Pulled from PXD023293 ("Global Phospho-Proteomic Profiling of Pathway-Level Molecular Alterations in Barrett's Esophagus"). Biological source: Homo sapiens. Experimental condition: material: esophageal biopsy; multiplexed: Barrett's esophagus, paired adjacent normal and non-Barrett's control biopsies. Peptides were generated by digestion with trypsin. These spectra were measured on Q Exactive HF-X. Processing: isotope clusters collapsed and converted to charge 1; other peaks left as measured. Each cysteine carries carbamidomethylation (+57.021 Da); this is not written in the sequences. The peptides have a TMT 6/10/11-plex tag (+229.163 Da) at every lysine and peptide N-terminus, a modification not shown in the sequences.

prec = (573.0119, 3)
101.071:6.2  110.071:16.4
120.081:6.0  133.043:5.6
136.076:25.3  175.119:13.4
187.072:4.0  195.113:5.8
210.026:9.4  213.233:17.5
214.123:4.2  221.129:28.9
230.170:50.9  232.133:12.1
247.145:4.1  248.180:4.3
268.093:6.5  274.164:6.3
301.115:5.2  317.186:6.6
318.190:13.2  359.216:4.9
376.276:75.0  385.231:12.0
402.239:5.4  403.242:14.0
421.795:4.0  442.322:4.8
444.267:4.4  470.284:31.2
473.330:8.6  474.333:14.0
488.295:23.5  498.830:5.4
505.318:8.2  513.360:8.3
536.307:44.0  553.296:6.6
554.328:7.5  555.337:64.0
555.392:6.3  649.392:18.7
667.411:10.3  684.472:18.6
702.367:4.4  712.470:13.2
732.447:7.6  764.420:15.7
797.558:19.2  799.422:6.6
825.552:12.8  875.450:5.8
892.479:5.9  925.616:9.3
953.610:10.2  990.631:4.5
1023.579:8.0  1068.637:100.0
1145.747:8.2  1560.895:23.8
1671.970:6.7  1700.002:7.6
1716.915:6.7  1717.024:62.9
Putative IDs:
* GR[+28.0313]GALLQDICK, probability 75%
* other, probability 25%
Neutral mass: 1716.014 Da
Fragment assignments:
101.071:6.2 [Q immonium]  110.071:16.4 [n/a]
120.081:6.0 [n/a]  133.043:5.6 [C(cam) immonium]
136.076:25.3 [n/a]  175.119:13.4 [n/a]
187.072:4.0 [n/a]  195.113:5.8 [n/a]
210.026:9.4 [n/a]  213.233:17.5 [n/a]
214.123:4.2 [n/a]  221.129:28.9 [n/a]
230.170:50.9 [intact tag]  232.133:12.1 [n/a]
247.145:4.1 [n/a]  248.180:4.3 [n/a]
268.093:6.5 [n/a]  274.164:6.3 [n/a]
301.115:5.2 [n/a]  317.186:6.6 [n/a]
318.190:13.2 [n/a]  359.216:4.9 [n/a]
376.276:75.0 [y1]  385.231:12.0 [n/a]
402.239:5.4 [n/a]  403.242:14.0 [n/a]
421.795:4.0 [n/a]  442.322:4.8 [n/a]
444.267:4.4 [n/a]  470.284:31.2 [n/a]
473.330:8.6 [n/a]  474.333:14.0 [n/a]
488.295:23.5 [n/a]  498.830:5.4 [n/a]
505.318:8.2 [n/a]  513.360:8.3 [n/a]
536.307:44.0 [y2]  553.296:6.6 [n/a]
554.328:7.5 [n/a]  555.337:64.0 [n/a]
555.392:6.3 [n/a]  649.392:18.7 [y3]
667.411:10.3 [n/a]  684.472:18.6 [a5]
702.367:4.4 [n/a]  712.470:13.2 [b5]
732.447:7.6 [n/a]  764.420:15.7 [y4]
797.558:19.2 [a6]  799.422:6.6 [n/a]
825.552:12.8 [b6]  875.450:5.8 [y5-NH3]
892.479:5.9 [y5]  925.616:9.3 [a7]
953.610:10.2 [b7]  990.631:4.5 [n/a]
1023.579:8.0 [n/a]  1068.637:100.0 [b8]
1145.747:8.2 [n/a]  1560.895:23.8 [n/a]
1671.970:6.7 [n/a]  1700.002:7.6 [n/a]
1716.915:6.7 [n/a]  1717.024:62.9 [precursor]